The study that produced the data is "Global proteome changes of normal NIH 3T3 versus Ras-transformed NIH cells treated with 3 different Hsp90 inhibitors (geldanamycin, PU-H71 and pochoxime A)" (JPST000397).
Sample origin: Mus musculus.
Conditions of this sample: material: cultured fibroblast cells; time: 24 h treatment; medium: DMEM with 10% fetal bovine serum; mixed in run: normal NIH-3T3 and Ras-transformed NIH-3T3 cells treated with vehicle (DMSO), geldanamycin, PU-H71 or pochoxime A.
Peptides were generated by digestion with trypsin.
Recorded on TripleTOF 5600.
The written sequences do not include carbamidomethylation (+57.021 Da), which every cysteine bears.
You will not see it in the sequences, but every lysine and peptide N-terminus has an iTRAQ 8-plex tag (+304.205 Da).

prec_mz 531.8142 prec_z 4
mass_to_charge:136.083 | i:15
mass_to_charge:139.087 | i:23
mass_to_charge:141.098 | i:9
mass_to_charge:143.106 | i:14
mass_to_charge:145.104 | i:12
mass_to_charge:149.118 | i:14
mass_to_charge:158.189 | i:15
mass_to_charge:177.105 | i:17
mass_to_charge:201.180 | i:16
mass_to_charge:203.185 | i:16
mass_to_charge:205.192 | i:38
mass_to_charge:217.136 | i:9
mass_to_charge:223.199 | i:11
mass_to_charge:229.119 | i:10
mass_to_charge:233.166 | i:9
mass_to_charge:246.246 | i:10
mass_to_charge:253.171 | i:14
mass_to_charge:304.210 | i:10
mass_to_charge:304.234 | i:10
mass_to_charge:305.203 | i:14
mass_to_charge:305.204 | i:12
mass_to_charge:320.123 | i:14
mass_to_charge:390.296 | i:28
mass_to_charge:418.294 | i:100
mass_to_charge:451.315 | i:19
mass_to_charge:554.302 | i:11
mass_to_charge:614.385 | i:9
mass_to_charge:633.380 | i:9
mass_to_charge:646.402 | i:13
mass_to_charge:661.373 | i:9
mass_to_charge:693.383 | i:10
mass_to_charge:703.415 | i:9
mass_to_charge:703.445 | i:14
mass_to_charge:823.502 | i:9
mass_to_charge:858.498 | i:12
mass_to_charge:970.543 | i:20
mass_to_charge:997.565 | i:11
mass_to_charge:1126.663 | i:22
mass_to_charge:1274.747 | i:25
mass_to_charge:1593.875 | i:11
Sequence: LLDGFFIRPFYK (confidence 99%)
PTMs: only the fixed ones
Elemental formula: C91[13C]14H158N22[15N]2O22
Theoretical neutral mass: 2123.2393 Da
Error: -5.5 ppm
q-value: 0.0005
Annotation:
451.315,y1
614.385,y2
858.498,y4
1274.747,y7
1593.875,y10
418.294,b1
646.402,b3
703.415,b4
997.565,b6
390.296,a1
320.123,DGF internal